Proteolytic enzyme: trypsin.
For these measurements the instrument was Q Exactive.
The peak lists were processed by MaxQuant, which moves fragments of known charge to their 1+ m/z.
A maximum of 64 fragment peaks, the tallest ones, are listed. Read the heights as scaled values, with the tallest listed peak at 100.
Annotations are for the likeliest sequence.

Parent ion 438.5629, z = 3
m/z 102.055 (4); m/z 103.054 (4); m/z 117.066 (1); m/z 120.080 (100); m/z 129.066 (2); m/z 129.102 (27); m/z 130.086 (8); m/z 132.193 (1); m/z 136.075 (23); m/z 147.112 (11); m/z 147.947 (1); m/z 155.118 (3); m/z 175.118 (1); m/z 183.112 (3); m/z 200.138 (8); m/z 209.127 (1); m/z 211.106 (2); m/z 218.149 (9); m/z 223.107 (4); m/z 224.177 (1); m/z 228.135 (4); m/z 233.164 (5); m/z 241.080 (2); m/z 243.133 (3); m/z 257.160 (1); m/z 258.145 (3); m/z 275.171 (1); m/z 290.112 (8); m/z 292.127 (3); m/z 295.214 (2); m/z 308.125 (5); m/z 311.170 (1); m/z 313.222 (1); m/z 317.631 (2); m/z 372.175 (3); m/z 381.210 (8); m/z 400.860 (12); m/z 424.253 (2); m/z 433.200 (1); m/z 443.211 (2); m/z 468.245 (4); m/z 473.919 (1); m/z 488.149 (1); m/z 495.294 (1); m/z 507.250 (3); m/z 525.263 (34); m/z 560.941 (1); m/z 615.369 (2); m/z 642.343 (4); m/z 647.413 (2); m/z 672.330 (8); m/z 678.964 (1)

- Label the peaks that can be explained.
  147.11 (y1); 218.15 (y2); 381.21 (y3); 468.25 (y4); 525.26 (y5); 672.33 (y6); 200.14 (b2); 313.22 (b3); 642.34 (b6); 129.10 (y1-H2O); 130.09 (y1-NH3); 507.25 (y5-H2O); 183.11 (b2-NH3); 295.21 (b3-H2O); 424.25 (b4-H2O); 243.13 (int. IE); 290.11 (int. GSY-H2O); 292.13 (int. FGS); 308.13 (int. GSY); 372.18 (int. IEE); 443.21 (int. IEEA); 102.06 (E immonium); 120.08 (F immonium); 136.08 (Y immonium)

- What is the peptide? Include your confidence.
  1. AKIEEAFGSYAK	99%